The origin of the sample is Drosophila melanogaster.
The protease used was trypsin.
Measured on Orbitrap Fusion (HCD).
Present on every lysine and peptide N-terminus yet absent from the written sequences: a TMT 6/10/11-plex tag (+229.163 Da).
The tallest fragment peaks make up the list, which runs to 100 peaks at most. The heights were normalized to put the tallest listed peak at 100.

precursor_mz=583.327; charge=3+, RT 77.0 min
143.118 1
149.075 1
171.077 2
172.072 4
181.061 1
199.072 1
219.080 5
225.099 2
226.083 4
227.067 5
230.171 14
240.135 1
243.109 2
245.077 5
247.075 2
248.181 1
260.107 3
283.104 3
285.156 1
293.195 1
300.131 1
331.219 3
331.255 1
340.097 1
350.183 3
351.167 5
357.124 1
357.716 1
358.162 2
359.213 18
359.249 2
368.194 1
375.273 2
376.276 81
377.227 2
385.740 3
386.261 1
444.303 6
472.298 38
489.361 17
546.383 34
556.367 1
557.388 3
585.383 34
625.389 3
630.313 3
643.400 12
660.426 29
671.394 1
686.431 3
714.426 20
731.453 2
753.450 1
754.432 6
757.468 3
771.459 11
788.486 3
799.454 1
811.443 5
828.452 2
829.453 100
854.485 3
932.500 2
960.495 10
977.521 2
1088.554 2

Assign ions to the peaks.
376.276 y1
489.361 y2
546.383 y3
660.426 y4
788.486 y5
359.213 b1
472.298 b2
585.383 b3
714.426 b4
829.453 b5
960.495 b6
1088.554 b7
359.249 y1-NH3
643.400 y4-NH3
771.459 y5-NH3
811.443 b5-H2O
331.219 a1
444.303 a2
557.388 a3
686.431 a4
932.500 a6
172.072 int. NG
219.080 int. DM-CO
227.067 int. ED-H2O
243.109 int. QN
245.077 int. ED
247.075 int. DM
260.107 int. MQ
285.156 int. NGI
300.131 int. QNG
358.162 int. IED
230.171 cleaved tag

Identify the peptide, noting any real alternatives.
EIIEDMQNGIK, 99%

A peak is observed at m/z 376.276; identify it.
The m/z 376.276 peak is y1, meaning the last residue (K), charge 1+.

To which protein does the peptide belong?
LP03547p (Srlp, Q9VG69), residues 282 to 292.